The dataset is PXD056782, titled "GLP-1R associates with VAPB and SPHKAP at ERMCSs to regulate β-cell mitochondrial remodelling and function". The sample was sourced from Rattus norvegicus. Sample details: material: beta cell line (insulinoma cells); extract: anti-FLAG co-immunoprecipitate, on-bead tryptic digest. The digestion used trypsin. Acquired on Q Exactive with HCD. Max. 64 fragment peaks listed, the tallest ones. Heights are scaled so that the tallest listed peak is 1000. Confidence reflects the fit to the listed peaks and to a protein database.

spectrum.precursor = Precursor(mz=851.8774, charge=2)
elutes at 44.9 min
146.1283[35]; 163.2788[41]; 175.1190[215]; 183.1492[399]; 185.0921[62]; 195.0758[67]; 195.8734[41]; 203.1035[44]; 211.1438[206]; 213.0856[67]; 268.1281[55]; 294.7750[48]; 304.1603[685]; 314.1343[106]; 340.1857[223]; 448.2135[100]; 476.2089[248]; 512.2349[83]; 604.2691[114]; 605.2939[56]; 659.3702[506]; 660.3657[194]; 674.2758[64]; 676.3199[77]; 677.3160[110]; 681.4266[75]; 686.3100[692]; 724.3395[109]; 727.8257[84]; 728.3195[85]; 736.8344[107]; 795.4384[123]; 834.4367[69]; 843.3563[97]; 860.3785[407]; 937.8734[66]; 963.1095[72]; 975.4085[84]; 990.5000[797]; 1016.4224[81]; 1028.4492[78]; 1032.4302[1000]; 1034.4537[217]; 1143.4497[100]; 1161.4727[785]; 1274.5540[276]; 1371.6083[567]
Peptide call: ETTPLEGDQQQGDER (confidence 99%)
Modified residues: none
Elemental formula: C67H107N21O31
Explained intensity: 67%
Cleavages seen: 11 of 14
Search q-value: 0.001
Observed mass: 1701.740 Da
Residues the ladder does not order: E1-T2, G12-D13
Peak labels:
175.12 → y1
304.16 → y2
476.21 → y4
604.27 → y5
860.38 → y7
975.41 → y8
1032.43 → y9
1161.47 → y10
1274.55 → y11
1371.61 → y12
686.31 → y12++
736.83 → y13++
1143.45 → y10-H2O
727.83 → y13-H2O++
728.32 → y13-NH3++
213.09 → b2-H2O
314.13 → b3-H2O
203.10 → a2
183.15 → internal PL-CO
211.14 → internal PL
340.19 → internal PLE
512.23 → internal PLEGD